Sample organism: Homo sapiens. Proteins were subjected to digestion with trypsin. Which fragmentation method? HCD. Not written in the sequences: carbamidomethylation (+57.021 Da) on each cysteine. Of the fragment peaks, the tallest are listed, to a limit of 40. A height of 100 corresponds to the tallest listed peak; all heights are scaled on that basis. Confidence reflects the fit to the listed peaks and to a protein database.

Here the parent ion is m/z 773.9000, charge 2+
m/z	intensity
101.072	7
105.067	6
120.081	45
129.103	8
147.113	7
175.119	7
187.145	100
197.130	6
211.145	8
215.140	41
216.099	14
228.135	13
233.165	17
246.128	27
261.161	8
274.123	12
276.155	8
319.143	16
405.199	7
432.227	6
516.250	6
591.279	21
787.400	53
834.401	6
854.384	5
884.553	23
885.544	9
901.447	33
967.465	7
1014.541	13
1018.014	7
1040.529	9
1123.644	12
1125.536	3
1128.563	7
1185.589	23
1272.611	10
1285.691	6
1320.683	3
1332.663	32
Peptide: TIFGNLNPVWEEK (near certain, 99%)
Chemical formula: C72H107N17O21 | Precursor mass error: +1.7 ppm | Explained intensity: 70% | Bond coverage: 9 of 12 | From protein: Protein unc-13 homolog B (UNC13B, O14795) | Protein positions: 638-650 | Stretches of unproven order: T1-I2, N5-L6, P8-V9
Peak labels: 147.113 (y1), 276.155 (y2), 405.199 (y3), 591.279 (y4), 787.400 (y6), 901.447 (y7), 1128.563 (y9), 1185.589 (y10), 1332.663 (y11), 215.140 (b2), 129.103 (y1-H2O), 197.130 (b2-H2O), 516.250 (b5-NH3), 187.145 (a2), 228.135 (internal NL), 233.165 (internal IF-CO), 261.161 (internal IF), 319.143 (internal FGN), 432.227 (internal IFGN), 120.081 (Imm-F)